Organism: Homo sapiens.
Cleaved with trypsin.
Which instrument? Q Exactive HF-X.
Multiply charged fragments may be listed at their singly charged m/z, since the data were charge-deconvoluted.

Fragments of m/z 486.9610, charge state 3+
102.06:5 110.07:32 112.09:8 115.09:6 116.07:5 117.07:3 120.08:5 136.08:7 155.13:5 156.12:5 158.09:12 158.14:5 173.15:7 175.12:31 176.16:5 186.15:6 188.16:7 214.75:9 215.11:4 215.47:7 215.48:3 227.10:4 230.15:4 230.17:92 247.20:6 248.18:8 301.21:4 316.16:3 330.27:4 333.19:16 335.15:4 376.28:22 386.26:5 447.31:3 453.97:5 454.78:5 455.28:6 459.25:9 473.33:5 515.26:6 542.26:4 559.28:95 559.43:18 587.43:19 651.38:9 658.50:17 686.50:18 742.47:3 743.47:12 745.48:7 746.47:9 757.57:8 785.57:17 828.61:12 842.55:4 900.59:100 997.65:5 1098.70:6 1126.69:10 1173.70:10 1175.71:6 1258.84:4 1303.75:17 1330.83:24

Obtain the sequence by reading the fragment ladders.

The precursor at m/z 486.9610, charge 3+, has a neutral mass of 1457.861 Da.

Take water plus a proton (19.018) as the start and read the y series from the C-terminus:
y1 175.12: +156.10 = R
y3 333.19: +158.07 = a mass that would fit A + S, or G + T
y5 559.28: +226.09 = a mass that would fit E + P
Final y -> MH+: 899.59 = an unresolved gap

The b ladder begins at 1.007 (a proton) and is read from the N-terminus:
b1 587.43: +586.42 = K(+229.16) with the terminal +229.16
b2 686.50: +99.07 = V
b3 785.57: +99.07 = V
b4 900.59: +115.02 = D
b5 997.65: +97.06 = P
b6 1126.69: +129.04 = E
Step from the final b ion to the whole peptide (MH+ - H2O): 314.17 = an unresolved gap

These singly charged ions give only part of the sequence: [TMT6plex]-K[TMT6plex]VVDPE[158.07 Da]R.

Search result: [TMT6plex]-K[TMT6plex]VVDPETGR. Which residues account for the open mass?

The gap of 158.07 is TG, calculated 158.069.
Calculated mass 1457.861 Da; observed 1457.861 Da.

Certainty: 99%
Matched peaks:
175.12 y1
333.19 y3
559.28 y5
587.43 b1
686.50 b2
785.57 b3
900.59 b4
997.65 b5
1126.69 b6
158.09 y1-NH3
215.11 y2-NH3
316.16 y3-NH3
542.26 y5-NH3
559.43 a1
658.50 a2
757.57 a3
1098.70 a6
227.10 int PE
102.06 Imm-E
112.09 Imm-R-NH3
230.17 intact tag